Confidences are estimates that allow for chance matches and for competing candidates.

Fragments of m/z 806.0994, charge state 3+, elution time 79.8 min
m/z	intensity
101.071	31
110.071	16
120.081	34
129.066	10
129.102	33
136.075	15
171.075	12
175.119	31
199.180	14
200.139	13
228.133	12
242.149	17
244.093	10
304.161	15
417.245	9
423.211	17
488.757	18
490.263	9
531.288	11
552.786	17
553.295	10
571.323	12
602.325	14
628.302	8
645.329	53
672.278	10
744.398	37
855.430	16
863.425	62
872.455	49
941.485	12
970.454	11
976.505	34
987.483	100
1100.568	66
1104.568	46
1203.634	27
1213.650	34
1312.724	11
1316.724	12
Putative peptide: KFDVNTSAIQVLIDQVNNLER (0.99)
Theoretical neutral mass: 2415.2758 Da
Intensity explained: 85%
Bond coverage: 14 of 20
Protein: Clathrin heavy chain (Chc, P29742)
Species: Drosophila melanogaster
Peak identities: 101.071 (Imm-Q), 120.081 (Imm-F), 175.119 (y1+), 200.139 (int QV-CO), 228.133 (int QV), 242.149 (int IQ), 244.093 (int DQ), 304.161 (y2+), 417.245 (y3+), 423.211 (b8-H2O++), 488.757 (b9++), 490.263 (b4+), 531.288 (y4+), 552.786 (b10++), 602.325 (b11++), 628.302 (y5-NH3+), 645.329 (y5+), 744.398 (y6+), 855.430 (y7-NH3+), 863.425 (b8+), 872.455 (y7+), 970.454 (y8-NH3+), 976.505 (b9+), 987.483 (y8+), 1100.568 (y9+), 1104.568 (b10+), 1203.634 (b11+), 1213.650 (y10+), 1312.724 (y11+), 1316.724 (b12+)

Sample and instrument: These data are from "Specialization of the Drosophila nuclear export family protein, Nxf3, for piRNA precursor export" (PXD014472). The sample originates from Drosophila melanogaster. Proteolysis was carried out with trypsin. Spectra were acquired by HCD fragmentation; the instrument was Q Exactive HF.